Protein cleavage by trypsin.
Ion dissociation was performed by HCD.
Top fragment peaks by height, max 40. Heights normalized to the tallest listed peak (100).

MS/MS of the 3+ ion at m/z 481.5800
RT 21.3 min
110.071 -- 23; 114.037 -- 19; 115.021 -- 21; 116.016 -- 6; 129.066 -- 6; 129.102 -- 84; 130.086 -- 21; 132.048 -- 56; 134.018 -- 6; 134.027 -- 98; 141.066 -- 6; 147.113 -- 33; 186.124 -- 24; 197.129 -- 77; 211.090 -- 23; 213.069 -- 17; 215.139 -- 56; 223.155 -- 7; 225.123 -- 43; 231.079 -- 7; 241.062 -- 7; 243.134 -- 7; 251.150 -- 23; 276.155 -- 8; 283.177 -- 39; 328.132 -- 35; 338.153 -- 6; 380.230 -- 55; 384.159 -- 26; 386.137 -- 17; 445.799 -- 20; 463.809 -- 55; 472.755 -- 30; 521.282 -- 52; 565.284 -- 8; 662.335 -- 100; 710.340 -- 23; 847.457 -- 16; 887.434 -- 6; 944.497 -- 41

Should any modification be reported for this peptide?
Modified: yes (carbamidomethylation on C3).

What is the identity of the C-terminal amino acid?
It is lysine (K).

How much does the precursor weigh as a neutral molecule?
Subtract 1.00728 from the m/z and multiply the result by 3: 1441.718 Da.

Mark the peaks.
y1-H2O+ = 129.102, y1-NH3+ = 130.086, y1+ = 147.113, b2-NH3+ = 225.123, y2+ = 276.155, internal-PGK = 283.177, internal-PPGK = 380.230, y9++ = 472.755, y10++ = 521.282, y5+ = 565.284, y6+ = 662.335, y8+ = 847.457, y9+ = 944.497

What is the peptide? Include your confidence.
QLC[+57.0215]PPGKPTTSEK
Conf.: 99%